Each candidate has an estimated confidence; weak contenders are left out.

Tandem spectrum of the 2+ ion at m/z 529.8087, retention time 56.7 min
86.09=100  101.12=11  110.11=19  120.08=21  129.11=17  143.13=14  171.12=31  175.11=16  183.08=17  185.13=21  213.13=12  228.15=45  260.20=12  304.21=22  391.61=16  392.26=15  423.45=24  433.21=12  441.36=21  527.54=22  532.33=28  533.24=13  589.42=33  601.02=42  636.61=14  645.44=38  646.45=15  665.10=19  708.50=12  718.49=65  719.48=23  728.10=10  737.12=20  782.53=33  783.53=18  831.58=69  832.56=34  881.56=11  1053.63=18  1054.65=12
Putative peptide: GAVLESIELK [almost certain]
PTMs: none | Molecular formula: C47H83N11O16 | Theoretical neutral mass: 1057.6019 Da | Share of listed intensity explained: 41% | Bonds covered: 5 of 9 | Protein: Uncharacterized protein (TGME49_224700, S8F0H4) | Location: 1375-1384 | Precursor neutral mass: 1057.603 Da | Order taken from the database: G1-A2, S6-E8, L9-K10
Identified fragments:
y_2	260.20
y_5	589.42
y_6	718.49
y_7	831.58
b_2	129.11
b_3	228.15
a_2	101.12
imm L/I	86.09
y_6 iso1	719.48
y_7 iso1	832.56

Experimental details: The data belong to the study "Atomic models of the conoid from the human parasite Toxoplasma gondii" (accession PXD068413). The sample comes from Toxoplasma gondii. The protease here was trypsin. Source instrument: Orbitrap Eclipse. Fragment tolerance: 0.5 m/z.